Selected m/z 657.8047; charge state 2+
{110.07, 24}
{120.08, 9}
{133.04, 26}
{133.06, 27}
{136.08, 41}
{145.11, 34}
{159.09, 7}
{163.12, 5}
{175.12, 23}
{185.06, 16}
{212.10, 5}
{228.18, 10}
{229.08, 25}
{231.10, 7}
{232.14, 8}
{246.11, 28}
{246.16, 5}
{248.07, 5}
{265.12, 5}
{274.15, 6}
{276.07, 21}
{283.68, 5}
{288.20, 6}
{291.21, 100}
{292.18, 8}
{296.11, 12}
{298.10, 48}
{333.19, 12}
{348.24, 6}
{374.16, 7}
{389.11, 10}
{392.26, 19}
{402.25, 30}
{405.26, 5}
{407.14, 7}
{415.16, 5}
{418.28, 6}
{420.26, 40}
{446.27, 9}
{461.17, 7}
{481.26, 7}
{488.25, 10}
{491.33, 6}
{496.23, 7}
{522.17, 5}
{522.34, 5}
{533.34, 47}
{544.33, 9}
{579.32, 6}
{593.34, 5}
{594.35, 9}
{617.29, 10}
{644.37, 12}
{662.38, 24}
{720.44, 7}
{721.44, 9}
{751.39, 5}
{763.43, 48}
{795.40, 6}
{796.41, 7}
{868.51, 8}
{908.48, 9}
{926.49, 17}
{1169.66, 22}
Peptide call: [+42.0106]-ADC[+57.0215]YTELEK[+144.1021], probability 99%
Modified residues: acetylation on the N-terminus, carbamidomethylation on C3 and an iTRAQ 4-plex tag on K9
Calculated mass: 1313.5931 Da
Error: +1.3 ppm
Intensity explained: 51%
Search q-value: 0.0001
Species: Mus musculus
Order taken from the database: A1-D2
Annotation: immonium C(cam) at 133.04, immonium Y at 136.08, intact tag at 145.11, b2 at 229.08, internal TE at 231.10, internal DC[+57.0215]-CO at 248.07, internal YT at 265.12, internal DC[+57.0215] at 276.07, y1 at 291.21, b3 at 389.11, y2-H2O at 402.25, y2 at 420.26, y3 at 533.34, y4-H2O at 644.37, y4 at 662.38, y5 at 763.43, y6-H2O at 908.48, y6 at 926.49

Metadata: The specimen is from Mus musculus. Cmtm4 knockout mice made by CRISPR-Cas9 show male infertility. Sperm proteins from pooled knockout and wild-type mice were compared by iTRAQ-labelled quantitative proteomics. Sample details: material: sperm; itraq mix: Cmtm4 knockout and wild type. The digesting enzyme was trypsin. The instrument in this experiment was Q Exactive.